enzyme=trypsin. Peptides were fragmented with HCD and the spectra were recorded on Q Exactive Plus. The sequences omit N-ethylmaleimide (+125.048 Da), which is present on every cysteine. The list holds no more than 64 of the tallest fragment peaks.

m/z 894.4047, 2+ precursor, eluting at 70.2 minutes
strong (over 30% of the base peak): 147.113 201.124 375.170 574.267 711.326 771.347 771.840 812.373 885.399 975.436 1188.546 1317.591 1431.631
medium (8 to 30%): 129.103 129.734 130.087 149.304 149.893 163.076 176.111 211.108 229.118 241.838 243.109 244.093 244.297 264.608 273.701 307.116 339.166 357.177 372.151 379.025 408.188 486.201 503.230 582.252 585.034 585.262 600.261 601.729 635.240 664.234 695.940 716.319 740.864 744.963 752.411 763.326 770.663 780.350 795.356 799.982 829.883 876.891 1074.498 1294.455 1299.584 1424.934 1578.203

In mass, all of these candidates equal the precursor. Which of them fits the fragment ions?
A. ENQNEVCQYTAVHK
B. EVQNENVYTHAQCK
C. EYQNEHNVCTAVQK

Option B, EVQNENVYTHAQCK. Matched fragment ions of the b and y series: 6 for A, 17 for B and 2 for C.

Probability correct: 0.99
Matched peaks:
- y1-H2O, 129.103
- y1-NH3, 130.087
- y1, 147.113
- a2, 201.124
- b2-H2O, 211.108
- b2, 229.118
- int(QN), 243.109
- int(NE), 244.093
- b3-H2O, 339.166
- b3, 357.177
- int(QNE), 372.151
- y2, 375.170
- y3-NH3, 486.201
- y3, 503.230
- y4, 574.267
- b5-H2O, 582.252
- b5, 600.261
- y5, 711.326
- y11²⁺, 716.319
- y12-H2O²⁺, 771.347
- y12-NH3²⁺, 771.840
- y12²⁺, 780.350
- y6, 812.373
- y13²⁺, 829.883
- precursor-H2O²⁺, 885.399
- y7, 975.436
- y8, 1074.498
- y9, 1188.546
- y10-H2O, 1299.584
- y10, 1317.591
- y11, 1431.631